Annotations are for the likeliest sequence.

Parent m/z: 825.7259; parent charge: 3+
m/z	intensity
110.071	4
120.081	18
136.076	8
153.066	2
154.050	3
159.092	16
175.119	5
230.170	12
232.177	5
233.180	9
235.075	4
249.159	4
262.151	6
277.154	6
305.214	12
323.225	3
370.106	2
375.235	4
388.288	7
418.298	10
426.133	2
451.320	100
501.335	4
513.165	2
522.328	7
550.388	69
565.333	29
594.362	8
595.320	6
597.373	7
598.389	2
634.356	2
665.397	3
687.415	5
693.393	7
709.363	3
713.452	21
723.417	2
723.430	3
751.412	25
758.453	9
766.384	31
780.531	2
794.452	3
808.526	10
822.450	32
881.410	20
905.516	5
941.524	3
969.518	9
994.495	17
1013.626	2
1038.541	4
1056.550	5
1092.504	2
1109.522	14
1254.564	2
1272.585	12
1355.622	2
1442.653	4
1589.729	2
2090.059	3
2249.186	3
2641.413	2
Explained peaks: 120.081 imm. F; 136.076 imm. Y; 159.092 imm. W; 175.119 y1; 235.075 int. SM[Oxidation]; 249.159 int. YI-CO; 262.151 y2; 277.154 int. YI; 305.214 intact tag; 375.235 y3; 418.298 b1; 426.133 int. M[Oxidation]YD; 501.335 b2-CH4SO; 513.165 int. SM[Oxidation]YD; 565.333 b2; 595.320 y5; 687.415 b3-CH4SO; 709.363 y6; 723.417 a3; 751.412 b3; 758.453 b4-CH4SO; 766.384 y7; 794.452 a4; 822.450 b4; 881.410 y8; 905.516 b5-CH4SO; 941.524 a5; 969.518 b5; 994.495 y9; 1038.541 b6-H2O; 1056.550 b6; 1092.504 y10-NH3; 1109.522 y10; 1254.564 y11-H2O; 1272.585 y11; 1355.622 y12-CH4SO; 1442.653 y13-CH4SO; 1589.729 y14-CH4SO
Peptide: [TMTpro]-LM[Oxidation]WAFSM[Oxidation]YDLDGNGYISR - 0.99
Modifications: a TMTpro tag on the N-terminus, oxidation on M2 and oxidation on M7; Elemental formula: C105[13C]7H164N24[15N]2O33S2; Calculated mass: 2474.1571 Da; Matched intensity: 54%; Backbone bonds with an ion: 16 of 17; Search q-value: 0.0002; Neutral mass: 2474.156 Da

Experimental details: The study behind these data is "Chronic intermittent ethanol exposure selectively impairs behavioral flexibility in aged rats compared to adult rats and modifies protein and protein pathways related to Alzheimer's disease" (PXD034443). The biological material was derived from Rattus norvegicus. Recorded for this sample: material: hippocampus; time: aged (70 weeks old at start); tmt mix: ethanol gavage and water gavage rats; fraction: 11. Digestion protease: trypsin. Recorded on Q Exactive HF.